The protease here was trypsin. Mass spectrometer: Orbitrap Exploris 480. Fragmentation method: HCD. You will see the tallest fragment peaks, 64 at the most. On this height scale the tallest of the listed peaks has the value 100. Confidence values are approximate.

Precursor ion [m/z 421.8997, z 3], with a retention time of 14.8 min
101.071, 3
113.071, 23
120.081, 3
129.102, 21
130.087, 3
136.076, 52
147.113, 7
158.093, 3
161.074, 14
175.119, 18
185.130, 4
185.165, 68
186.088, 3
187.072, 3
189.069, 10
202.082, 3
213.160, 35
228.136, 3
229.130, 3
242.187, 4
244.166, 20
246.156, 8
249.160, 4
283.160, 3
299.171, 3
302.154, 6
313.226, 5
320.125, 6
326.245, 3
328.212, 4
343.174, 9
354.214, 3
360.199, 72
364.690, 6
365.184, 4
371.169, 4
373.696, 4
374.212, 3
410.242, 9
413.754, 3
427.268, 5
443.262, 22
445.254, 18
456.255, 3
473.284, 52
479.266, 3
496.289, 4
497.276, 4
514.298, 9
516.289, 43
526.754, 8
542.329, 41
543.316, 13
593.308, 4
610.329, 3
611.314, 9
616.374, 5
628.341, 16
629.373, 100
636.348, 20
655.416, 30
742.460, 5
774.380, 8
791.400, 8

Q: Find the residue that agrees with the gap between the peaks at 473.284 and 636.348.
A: The residue matching the gap of 163.064 is tyrosine (Y), residue mass 163.063.

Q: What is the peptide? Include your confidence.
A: KLANSNYLNAR, 99%

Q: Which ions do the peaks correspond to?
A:
y1	175.119
y2	246.156
y3	360.199
y4	473.284
y5	636.348
b2	242.187
b3	313.226
b4	427.268
b5	514.298
b6	628.341
b7	791.400
y1-NH3	158.093
y2-NH3	229.130
y3-NH3	343.174
y4-NH3	456.255
b4-NH3	410.242
b5-H2O	496.289
b5-NH3	497.276
b6-H2O	610.329
b6-NH3	611.314
b7-NH3	774.380
int(LAN)	299.171
immonium Y	136.076
Further peaks fit a co-eluting peptide: VILAAQAR, charge 2, m/z 421.27; its peaks: b2 213.160, b3 326.245, y3 374.212, y4 445.254, y5 516.289, y6 629.373, y7 742.460